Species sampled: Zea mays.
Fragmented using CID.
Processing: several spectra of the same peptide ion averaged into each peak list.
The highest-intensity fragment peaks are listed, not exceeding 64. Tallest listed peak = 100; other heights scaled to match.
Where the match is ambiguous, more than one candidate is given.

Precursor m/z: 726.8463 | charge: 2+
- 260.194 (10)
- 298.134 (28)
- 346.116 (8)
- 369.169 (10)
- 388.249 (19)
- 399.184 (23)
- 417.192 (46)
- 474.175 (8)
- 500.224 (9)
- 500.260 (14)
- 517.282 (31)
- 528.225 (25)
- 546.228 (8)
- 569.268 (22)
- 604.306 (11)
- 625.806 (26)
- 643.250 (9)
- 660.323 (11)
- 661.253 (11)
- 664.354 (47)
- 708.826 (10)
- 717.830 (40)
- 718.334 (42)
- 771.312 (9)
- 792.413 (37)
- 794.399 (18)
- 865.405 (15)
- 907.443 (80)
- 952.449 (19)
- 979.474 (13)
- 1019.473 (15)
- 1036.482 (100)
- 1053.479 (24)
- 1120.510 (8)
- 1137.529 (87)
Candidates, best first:
- DSLTEDQFEQLK: confident, 99%
PTMs: none
Formula: C62H97N15O25
Theoretical neutral mass: 1451.6780 Da
Matched intensity: 84%
Peak identities: 260.194 = y2 | 298.134 = b3-H2O | 346.116 = int(TED) | 388.249 = y3 | 399.184 = b4-H2O | 417.192 = b4 | 474.175 = int(TEDQ) | 500.260 = y4-NH3 | 517.282 = y4 | 528.225 = b5-H2O | 546.228 = b5 | 569.268 = y9²⁺ | 625.806 = y10²⁺ | 643.250 = b6-H2O | 660.323 = y11-H2O²⁺ | 661.253 = b6 | 664.354 = y5 | 717.830 = precursor-H2O²⁺ | 718.334 = precursor-NH3²⁺ | 771.312 = b7-H2O | 792.413 = y6 | 907.443 = y7 | 1036.482 = y8 | 1120.510 = y9-NH3 | 1137.529 = y9